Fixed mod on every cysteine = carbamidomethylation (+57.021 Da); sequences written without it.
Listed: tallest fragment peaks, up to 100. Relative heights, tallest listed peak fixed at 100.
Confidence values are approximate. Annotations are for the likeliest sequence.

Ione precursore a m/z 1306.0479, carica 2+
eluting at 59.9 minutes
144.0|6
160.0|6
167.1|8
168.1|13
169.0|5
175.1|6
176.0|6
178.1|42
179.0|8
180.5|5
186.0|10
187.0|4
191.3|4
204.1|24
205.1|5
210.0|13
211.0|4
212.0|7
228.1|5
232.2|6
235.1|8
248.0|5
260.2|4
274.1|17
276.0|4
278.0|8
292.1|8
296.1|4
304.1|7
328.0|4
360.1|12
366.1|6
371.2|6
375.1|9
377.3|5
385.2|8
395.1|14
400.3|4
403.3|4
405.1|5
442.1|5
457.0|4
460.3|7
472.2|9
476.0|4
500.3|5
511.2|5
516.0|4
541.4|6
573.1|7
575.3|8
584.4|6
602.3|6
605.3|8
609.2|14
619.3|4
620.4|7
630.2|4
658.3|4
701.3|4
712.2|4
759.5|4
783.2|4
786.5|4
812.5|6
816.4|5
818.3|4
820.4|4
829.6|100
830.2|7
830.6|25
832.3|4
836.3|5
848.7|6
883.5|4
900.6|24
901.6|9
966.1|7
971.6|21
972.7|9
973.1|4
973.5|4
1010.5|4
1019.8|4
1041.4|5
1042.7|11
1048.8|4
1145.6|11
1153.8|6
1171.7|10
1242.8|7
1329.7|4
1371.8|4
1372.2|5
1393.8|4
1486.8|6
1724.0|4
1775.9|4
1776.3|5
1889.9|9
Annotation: 175.1 y1, 235.1 b2, 360.1 y3, 377.3 b3-H2O, 395.1 b3, 602.3 y5-NH3, 609.2 b5, 619.3 y5, 812.5 y7-NH3, 818.3 b7-H2O, 829.6 y7, 836.3 b7, 883.5 y8-NH3, 900.6 y8, 901.6 y8 iso1, 971.6 y9, 972.7 y9 iso1, 1042.7 y10, 1153.8 y11-H2O, 1171.7 y11, 1242.8 y12, 1371.8 y13, 1486.8 y14, 1775.9 y16, 1889.9 y17
Best match: M(ox)SCVDINECDEAEAAAPLCVNAR (near certain)
Modifications: oxidation on M1
Theoretical neutral mass: 2610.0819 Da
Precursor error: -0.2 ppm
Intensity explained: 38%
Observed mass: 2610.081 Da
Order taken from the database: M1-S2, V4-D5, E8-C9, P17-L18, C19-V20, N21-A22

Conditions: Digested with trypsin. Acquired with HCD fragmentation. The fragment scans are low resolution (about ±0.5 m/z).